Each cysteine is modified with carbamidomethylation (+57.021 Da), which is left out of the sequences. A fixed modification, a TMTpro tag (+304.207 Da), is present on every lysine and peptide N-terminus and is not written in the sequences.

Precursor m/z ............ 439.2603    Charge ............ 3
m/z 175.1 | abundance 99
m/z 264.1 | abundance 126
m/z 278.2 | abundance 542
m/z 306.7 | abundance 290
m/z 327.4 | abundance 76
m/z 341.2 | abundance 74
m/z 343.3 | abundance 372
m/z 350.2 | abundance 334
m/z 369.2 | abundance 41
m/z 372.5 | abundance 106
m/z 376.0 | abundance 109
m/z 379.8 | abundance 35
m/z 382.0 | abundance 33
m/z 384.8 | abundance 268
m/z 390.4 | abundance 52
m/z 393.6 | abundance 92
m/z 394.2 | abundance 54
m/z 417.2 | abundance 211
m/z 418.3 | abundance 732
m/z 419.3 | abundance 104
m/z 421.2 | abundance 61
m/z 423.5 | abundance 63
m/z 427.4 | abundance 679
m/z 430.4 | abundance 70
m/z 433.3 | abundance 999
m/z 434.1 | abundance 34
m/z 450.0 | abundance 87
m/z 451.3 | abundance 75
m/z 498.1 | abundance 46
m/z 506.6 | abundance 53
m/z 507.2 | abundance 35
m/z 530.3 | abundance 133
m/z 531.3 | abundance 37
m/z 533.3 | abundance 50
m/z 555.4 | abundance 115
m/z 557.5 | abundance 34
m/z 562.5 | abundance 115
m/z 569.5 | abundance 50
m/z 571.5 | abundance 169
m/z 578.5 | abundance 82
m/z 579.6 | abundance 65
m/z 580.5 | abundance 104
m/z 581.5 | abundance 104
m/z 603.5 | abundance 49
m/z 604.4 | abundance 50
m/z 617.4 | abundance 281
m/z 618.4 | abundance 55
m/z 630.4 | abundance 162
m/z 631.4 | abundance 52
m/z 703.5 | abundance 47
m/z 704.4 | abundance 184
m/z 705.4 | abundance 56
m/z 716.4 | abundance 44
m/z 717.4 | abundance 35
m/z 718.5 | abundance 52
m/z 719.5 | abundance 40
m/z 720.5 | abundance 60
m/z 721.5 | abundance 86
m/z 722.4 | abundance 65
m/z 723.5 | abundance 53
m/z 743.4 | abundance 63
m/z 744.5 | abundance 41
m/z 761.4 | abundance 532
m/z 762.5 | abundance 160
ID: LHGSSILER (confidence 0.99)
Mods: only the fixed ones
Chemical formula: C51[13C]7H99N15[15N]2O17
Theoretical neutral mass: 1314.7580 Da
Precursor error: +0.8 ppm
Cleavages seen: 7 of 8
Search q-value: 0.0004
Peak identities: 433.3 [parent-H2O(3+)]; 418.3 [b1]; 278.2 [b2(2+)]; 761.4 [y7]; 350.2 [b4(2+)]; 306.7 [b3(2+)]; 617.4 [y5]; 384.8 [b5-H2O(2+)]; 417.2 [y3]; 704.4 [y6]; 571.5 [b8(2+)]; 762.5 [y7 13C]; 530.3 [y4]; 562.5 [b8-H2O(2+)]; 555.4 [b2]; 419.3 [b1 13C]; 175.1 [y1]; 393.6 [b5(2+)]; 450.0 [y8(2+)]; 705.4 [y6 13C]; 618.4 [y5 13C]; 390.4 [a1]; 531.3 [y4 13C]

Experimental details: The sample analysed here came from Homo sapiens. Sample conditions: material: retina (macular punch inferior to fovea); mixed in multiplex: post-mortem interval 12 h and 18 h, 7 donors; fraction: high pH fraction 26% acetonitrile. Protein digestion was performed with trypsin. For these measurements the instrument was Orbitrap Eclipse and fragmentation was done by CID. Fragment tolerance: 0.5 m/z.